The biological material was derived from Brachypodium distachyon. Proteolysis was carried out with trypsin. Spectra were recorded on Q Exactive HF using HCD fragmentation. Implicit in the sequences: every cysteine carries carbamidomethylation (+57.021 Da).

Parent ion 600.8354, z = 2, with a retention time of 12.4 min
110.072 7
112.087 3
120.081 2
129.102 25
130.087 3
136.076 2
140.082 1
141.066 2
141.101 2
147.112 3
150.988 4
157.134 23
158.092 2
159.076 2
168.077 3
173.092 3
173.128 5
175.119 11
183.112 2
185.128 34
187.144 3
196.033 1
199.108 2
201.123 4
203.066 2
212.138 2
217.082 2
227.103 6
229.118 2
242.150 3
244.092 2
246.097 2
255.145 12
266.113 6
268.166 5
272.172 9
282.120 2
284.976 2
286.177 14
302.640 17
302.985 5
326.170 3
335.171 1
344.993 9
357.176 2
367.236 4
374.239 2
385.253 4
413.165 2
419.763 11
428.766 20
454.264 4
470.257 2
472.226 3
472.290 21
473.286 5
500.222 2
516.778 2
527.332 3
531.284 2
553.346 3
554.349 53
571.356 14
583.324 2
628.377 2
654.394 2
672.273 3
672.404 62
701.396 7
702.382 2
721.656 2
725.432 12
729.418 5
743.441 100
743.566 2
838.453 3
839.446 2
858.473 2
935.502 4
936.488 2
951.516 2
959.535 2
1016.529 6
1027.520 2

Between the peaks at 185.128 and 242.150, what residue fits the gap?
The interval measures 57.022 and matches glycine (G), residue mass 57.021.

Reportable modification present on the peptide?
The answer is no.

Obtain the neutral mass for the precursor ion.
That works out to 1199.656 Da: (m/z − 1.00728) × 2.

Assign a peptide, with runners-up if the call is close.
* ALGTETTGVVPR [99%]

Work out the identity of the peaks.
112.087: immonium R-17 | 157.134: a2 | 158.092: y1-17 | 175.119: y1 | 185.128: b2 | 242.150: b3 | 255.145: y2-17 | 272.172: y2 | 527.332: y5 | 628.377: y6 | 729.418: y7 | 858.473: y8 | 1016.529: y10